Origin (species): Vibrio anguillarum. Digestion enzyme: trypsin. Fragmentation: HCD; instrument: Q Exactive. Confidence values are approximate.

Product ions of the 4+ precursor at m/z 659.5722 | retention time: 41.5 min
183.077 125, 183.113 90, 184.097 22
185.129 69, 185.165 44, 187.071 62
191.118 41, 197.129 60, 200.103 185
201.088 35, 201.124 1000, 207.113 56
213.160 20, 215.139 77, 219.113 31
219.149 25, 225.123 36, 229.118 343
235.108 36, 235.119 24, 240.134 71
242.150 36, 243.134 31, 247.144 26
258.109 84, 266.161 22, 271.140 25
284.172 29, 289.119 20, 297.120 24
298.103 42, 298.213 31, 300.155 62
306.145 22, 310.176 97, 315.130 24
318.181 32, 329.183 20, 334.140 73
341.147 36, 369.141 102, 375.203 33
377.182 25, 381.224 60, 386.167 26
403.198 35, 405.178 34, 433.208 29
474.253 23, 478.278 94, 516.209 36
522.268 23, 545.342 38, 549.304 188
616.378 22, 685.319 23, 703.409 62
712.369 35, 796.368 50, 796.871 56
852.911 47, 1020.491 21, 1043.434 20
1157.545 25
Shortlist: {"DLAQADAFVISFAEHNGHYPAAYK": "90%"}
Modifications: none
Formula: C121H171N31O36
Matched intensity: 74%
Backbone bonds with an ion: 10 of 23
Precursor neutral mass: 2634.260 Da
Order not fixed by the main ion series: D1-L2, Q4-A7, F8-V9, S11-E14, N16-H18, P20-A22, Y23-K24
Identified fragments:
  183.08 AE-H2O internal
  185.13 LA internal
  185.17 VI-CO internal
  187.07 AD internal
  191.12 AF-CO internal
  200.10 AQ internal
  201.09 AE internal
  201.12 a2
  207.11 SF-CO internal
  213.16 VI internal
  219.11 AF internal
  219.15 FV-CO internal
  229.12 b2
  235.11 SF internal
  240.13 PAA internal
  247.14 FV internal
  258.11 ADA internal
  271.14 AQA internal
  300.16 b3
  306.15 SFA internal
  310.18 y2
  315.13 QAD internal
  318.18 AFV internal
  334.14 DAF internal
  386.17 AQAD internal
  403.20 YPAA internal
  405.18 ADAF internal
  433.21 DAFV internal
  549.30 y5
  685.32 b7
  712.37 y6
  796.37 y14 2+
  796.87 y14 2+ isotope
  852.91 y15 2+
  1020.49 y9
  1157.55 y10